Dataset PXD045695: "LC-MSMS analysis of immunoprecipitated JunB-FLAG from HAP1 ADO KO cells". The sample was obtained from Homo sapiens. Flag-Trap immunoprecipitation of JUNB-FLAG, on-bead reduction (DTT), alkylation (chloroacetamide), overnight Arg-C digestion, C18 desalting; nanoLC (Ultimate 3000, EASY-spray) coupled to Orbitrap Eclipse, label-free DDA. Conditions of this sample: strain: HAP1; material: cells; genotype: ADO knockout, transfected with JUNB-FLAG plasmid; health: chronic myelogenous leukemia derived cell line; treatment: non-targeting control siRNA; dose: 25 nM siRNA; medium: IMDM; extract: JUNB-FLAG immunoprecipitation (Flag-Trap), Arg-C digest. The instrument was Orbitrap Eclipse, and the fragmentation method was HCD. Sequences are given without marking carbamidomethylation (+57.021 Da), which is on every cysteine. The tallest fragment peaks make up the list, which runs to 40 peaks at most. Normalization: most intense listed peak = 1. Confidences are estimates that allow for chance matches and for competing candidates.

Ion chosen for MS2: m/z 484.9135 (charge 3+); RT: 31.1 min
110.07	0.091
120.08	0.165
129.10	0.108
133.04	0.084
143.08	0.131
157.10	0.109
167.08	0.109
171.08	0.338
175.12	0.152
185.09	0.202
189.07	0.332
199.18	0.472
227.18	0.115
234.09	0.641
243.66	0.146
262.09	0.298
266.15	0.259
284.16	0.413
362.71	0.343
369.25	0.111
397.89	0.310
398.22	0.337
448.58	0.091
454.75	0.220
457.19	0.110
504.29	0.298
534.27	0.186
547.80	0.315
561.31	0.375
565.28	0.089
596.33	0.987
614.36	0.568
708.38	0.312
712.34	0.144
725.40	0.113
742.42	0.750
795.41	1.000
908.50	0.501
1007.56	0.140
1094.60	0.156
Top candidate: CTPSVISFGSKNR (confidence 99%)
Elemental formula: C61H101N19O20S; Calculated mass: 1451.7191 Da; Error: -0.3 ppm; Share of listed intensity explained: 64%; Backbone bonds with an ion: 9 of 12; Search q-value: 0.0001; Source protein: Heat shock protein 105 kDa (HSPH1, Q92598); Position in protein: 34-46; Protein's organism: Homo sapiens; Observed mass: 1451.719 Da; Stretches of unproven order: C1-T2, S10-N12
Peak identities:
| m/z | ion |
|---|---|
| 175.12 | y1 |
| 504.29 | y4 |
| 561.31 | y5 |
| 708.38 | y6 |
| 795.41 | y7 |
| 908.50 | y8 |
| 454.75 | y8 2+ |
| 1007.56 | y9 |
| 1094.60 | y10 |
| 547.80 | y10 2+ |
| 596.33 | y11 2+ |
| 397.89 | y11 3+ |
| 262.09 | b2 |
| 133.04 | a1 |
| 234.09 | a2 |
| 157.10 | internal PS-CO |
| 167.08 | internal PS-H2O |
| 185.09 | internal PS |
| 266.15 | internal PSV-H2O |
| 284.16 | internal PSV |
| 120.08 | imm F |
| 398.22 | y11 3+ 13C |